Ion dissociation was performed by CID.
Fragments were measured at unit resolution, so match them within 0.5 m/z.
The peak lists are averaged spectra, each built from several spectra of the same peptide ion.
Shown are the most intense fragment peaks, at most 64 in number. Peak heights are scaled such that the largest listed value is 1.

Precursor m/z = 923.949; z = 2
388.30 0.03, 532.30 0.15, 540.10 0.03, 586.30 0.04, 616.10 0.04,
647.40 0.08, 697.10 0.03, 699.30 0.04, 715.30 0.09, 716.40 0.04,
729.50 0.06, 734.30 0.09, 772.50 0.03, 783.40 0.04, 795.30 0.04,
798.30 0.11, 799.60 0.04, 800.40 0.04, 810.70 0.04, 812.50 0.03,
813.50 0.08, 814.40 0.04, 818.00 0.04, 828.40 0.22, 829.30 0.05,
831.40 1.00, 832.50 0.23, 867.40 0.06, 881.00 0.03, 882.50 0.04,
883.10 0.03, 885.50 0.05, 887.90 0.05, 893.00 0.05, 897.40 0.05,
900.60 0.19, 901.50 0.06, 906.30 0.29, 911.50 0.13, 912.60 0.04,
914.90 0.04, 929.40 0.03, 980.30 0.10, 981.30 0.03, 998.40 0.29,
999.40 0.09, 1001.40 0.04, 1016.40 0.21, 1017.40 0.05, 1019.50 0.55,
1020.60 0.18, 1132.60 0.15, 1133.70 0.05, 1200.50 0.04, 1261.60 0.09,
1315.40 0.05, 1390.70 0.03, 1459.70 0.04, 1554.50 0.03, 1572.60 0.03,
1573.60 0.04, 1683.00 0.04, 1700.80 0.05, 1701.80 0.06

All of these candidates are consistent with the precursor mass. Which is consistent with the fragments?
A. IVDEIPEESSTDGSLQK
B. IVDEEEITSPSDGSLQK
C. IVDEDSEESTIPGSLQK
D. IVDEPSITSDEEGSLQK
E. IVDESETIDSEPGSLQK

B. b and y ions with a match: 11 for A, 21 for B, 9 for C, 10 for D and 10 for E.

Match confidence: 99%
Interpreted peaks: 388.30 is y3 | 532.30 is y5 | 586.30 is b5 | 647.40 is y6 | 715.30 is b6 | 734.30 is y7 | 818.00 is y15 2+ | 828.40 is b7 | 829.30 is b7 iso1 | 831.40 is y8 | 832.50 is y8 iso1 | 867.40 is y16 2+ | 911.50 is b8-H2O | 912.60 is b8-H2O iso1 | 914.90 is parent-H2O 2+ | 929.40 is b8 | 998.40 is b9-H2O | 999.40 is b9-H2O iso1 | 1001.40 is y10-H2O | 1016.40 is b9 | 1017.40 is b9 iso1 | 1019.50 is y10 | 1020.60 is y10 iso1 | 1132.60 is y11 | 1133.70 is y11 iso1 | 1200.50 is b11 | 1261.60 is y12 | 1390.70 is y13 | 1459.70 is b14 | 1572.60 is b15 | 1573.60 is b15 iso1 | 1700.80 is b16 | 1701.80 is b16 iso1